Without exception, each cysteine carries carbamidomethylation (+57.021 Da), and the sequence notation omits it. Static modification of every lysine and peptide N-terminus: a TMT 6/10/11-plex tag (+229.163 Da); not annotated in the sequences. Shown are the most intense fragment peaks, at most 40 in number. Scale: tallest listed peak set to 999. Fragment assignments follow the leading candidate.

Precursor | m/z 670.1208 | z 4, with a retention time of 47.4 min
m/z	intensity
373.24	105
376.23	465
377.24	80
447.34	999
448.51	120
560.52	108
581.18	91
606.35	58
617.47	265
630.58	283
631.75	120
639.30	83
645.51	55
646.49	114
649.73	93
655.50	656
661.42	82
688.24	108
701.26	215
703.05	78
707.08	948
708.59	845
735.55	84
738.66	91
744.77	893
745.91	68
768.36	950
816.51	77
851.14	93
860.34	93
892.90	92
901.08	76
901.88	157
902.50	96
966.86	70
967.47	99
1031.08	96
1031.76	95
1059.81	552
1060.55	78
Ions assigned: 373.24 -> y5²⁺; 376.23 -> y1; 377.24 -> y1 13C; 447.34 -> y2; 448.51 -> y2 13C; 560.52 -> y3; 617.47 -> y4; 630.58 -> b10²⁺; 649.73 -> y16³⁺; 708.59 -> b11²⁺; 851.14 -> b14²⁺; 901.08 -> y15-H2O²⁺; 967.47 -> b16²⁺; 1031.08 -> b17²⁺; 1059.81 -> b18²⁺; 1060.55 -> y8-H2O
Candidate: TITVSQDEGVRPSTTMQGLAK
Probability: 90%
Modifications: only the fixed ones
Calculated monoisotopic mass: 2676.4522 Da
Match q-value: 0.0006
Observed mass: 2676.454 Da
Stretches of unproven order: T1-S5, Q6-V10, P12-T14, T15-M16

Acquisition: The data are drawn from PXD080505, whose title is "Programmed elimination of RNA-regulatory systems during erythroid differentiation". Species in the dataset: Homo sapiens and Mus musculus. Sample conditions: material: sorted blood reticulocytes; method: TMT multiplexed, SPS-MS3 with FAIMS; fraction: BPRP fraction 08. The protease used was trypsin. The experiment used CID for fragmentation. The fragment scans are low resolution (about ±0.5 m/z).